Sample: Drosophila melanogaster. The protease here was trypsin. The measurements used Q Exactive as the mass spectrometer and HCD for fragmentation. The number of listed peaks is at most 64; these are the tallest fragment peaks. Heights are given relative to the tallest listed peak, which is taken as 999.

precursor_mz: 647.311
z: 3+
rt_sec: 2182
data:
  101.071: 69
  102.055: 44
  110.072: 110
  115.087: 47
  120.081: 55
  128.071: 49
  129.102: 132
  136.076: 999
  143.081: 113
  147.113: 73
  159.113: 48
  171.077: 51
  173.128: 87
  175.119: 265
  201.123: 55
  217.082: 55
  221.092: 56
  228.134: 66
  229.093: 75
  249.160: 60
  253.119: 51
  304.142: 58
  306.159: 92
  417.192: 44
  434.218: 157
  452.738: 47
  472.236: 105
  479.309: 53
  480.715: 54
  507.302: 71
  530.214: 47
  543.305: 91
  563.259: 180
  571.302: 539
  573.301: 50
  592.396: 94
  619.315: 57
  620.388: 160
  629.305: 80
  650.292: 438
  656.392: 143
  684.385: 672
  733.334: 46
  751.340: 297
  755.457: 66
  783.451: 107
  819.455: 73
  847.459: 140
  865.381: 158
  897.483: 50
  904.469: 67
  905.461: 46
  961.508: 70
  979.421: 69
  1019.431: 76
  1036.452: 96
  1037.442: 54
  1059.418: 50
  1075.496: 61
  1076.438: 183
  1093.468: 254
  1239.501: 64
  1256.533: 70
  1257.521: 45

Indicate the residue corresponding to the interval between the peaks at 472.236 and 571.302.
The peaks are 99.066 apart, matching valine (V) with residue mass 99.068.

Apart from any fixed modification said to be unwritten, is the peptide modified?
Yes. To report: oxidation on M1.

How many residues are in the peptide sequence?
A total of 17 residues.

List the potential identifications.
1. M[Oxidation]RPAVLYGGNNTSEQMR (high)

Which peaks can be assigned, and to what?
101.071 = imm(Q), 102.055 = imm(E), 136.076 = imm(Y), 175.119 = y1, 217.082 = int SE, 221.092 = int YG, 229.093 = int NN, 304.142 = b2, 306.159 = y2, 417.192 = y3-NH3, 434.218 = y3, 452.738 = b8 2+, 472.236 = b4, 507.302 = b5-CH4SO, 543.305 = a5, 563.259 = y4, 571.302 = b5, 620.388 = b6-CH4SO, 650.292 = y5, 656.392 = a6, 684.385 = b6, 733.334 = y6-H2O, 751.340 = y6, 783.451 = b7-CH4SO, 819.455 = a7, 847.459 = b7, 865.381 = y7, 904.469 = b8, 979.421 = y8, 1019.431 = y9-NH3, 1036.452 = y9, 1076.438 = y10-NH3, 1093.468 = y10, 1239.501 = y11-NH3, 1256.533 = y11